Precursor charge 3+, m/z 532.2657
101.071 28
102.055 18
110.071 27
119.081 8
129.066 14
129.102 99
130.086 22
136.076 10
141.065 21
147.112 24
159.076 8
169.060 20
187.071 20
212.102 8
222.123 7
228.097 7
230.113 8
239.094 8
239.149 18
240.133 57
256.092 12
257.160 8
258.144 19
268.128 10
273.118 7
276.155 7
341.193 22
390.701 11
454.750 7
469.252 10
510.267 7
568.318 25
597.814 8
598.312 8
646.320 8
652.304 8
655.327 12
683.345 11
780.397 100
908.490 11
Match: EGVDGTQKPDVQH[Carbamidomethyl]K - 90%
PTMs: carbamidomethylation on H13
Chemical formula: C66H107N21O25
Precursor error: +0.4 ppm
Bonds covered: 10 of 13
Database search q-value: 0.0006
Taxon: Rattus norvegicus
Precursor neutral mass: 1593.775 Da
Order not shown by the fragments: E1-G2, G5-Q7
Fragment ions:
101.071  Q immonium
102.055  a1
110.071  H immonium
129.102  y1-H2O
130.086  y1-NH3
147.112  y1
159.076  a2
169.060  b2-H2O
187.071  b2
212.102  internal TQ-H2O
230.113  internal TQ
257.160  internal QK
258.144  a3
268.128  b3-H2O
341.193  y2
390.701  y6²⁺
454.750  y7²⁺
469.252  y3
510.267  y8-NH3²⁺
568.318  y4
597.814  y10²⁺
598.312  y10²⁺ M+1
646.320  y11-H2O²⁺
655.327  y11²⁺
683.345  y5
780.397  y6
908.490  y7

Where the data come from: Organism(s): Rattus norvegicus. Conditions of this sample: method: nanoLC-MS/MS, data-dependent acquisition, label-free. Protein digestion was performed with trypsin.